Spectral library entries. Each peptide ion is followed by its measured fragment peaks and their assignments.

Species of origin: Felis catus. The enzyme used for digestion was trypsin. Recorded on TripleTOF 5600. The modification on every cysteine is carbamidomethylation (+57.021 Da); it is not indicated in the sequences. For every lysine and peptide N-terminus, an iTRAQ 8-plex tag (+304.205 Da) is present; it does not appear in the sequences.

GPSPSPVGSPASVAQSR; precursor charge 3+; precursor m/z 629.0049
141.094 ... 15; 143.107 ... 23; 158.085 ... 28; 160.091 ... 20; 161.101 ... 12; 162.095 ... 100;
175.117 ... 20 y1; 201.186 ... 11; 323.219 ... 9; 362.229 ... 25 b1; 400.185 ... 9; 408.205 ... 12;
420.222 ... 9; 434.252 ... 9; 461.237 ... 14 y4; 492.279 ... 11; 546.325 ... 23 b3; 577.355 ... 11;
600.352 ... 9; 647.336 ... 17 y6; 647.361 ... 14; 648.348 ... 23; 651.384 ... 14; 657.377 ... 15;
702.388 ... 17; 712.403 ... 45 b5-H2O; 718.380 ... 33 y7; 730.395 ... 40 b5; 730.419 ... 23; 748.454 ... 11;
754.416 ... 11; 811.443 ... 17; 815.426 ... 54 y8; 816.467 ... 23; 833.437 ... 11; 849.500 ... 17;
892.524 ... 12; 902.464 ... 12 y9; 903.487 ... 13; 942.453 ... 8 y10-NH3; 959.491 ... 45 y10; 960.478 ... 12;
1059.552 ... 12; 1133.580 ... 6; 1155.650 ... 6; 1156.621 ... 9; 1177.479 ... 6; 1190.584 ... 6;
1854.026 ... 11
Est. probability: 99%

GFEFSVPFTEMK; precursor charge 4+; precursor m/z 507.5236
102.058 ... 10; 103.053 ... 9; 104.054 ... 8 imm M; 139.087 ... 8; 141.092 ... 8; 143.109 ... 15;
145.102 ... 14; 147.110 ... 9; 149.118 ... 11; 153.110 ... 11; 159.114 ... 9; 177.103 ... 7;
201.184 ... 57; 203.184 ... 27; 205.191 ... 24; 215.121 ... 8; 217.097 ... 7; 217.134 ... 59;
219.195 ... 31; 221.196 ... 23; 223.203 ... 14; 231.093 ... 7 TE internal; 231.107 ... 8; 231.119 ... 8;
235.110 ... 7; 245.132 ... 35; 249.123 ... 10 FT internal; 259.108 ... 11; 305.214 ... 23; 328.166 ... 27;
346.175 ... 15 PFT internal; 362.230 ... 100 b1; 376.242 ... 7; 418.301 ... 13; 419.292 ... 8; 434.252 ... 15;
451.314 ... 82 y1; 452.309 ... 8; 481.303 ... 56 a2; 509.301 ... 53 b2; 538.338 ... 8; 539.362 ... 8;
563.271 ... 8; 563.292 ... 18; 563.317 ... 10; 564.408 ... 11; 582.337 ... 11; 582.357 ... 16 y2;
610.345 ... 19 a3; 610.373 ... 7; 638.340 ... 91 b3; 676.378 ... 10; 711.390 ... 10 y3; 757.398 ... 11;
785.410 ... 20 b4; 785.428 ... 9; 812.440 ... 17 y4; 844.451 ... 10; 854.419 ... 42; 854.450 ... 14 b5-H2O;
854.479 ... 8; 872.452 ... 22 b5; 953.500 ... 10 b6-H2O; 959.505 ... 9 y5
Est. probability: 99%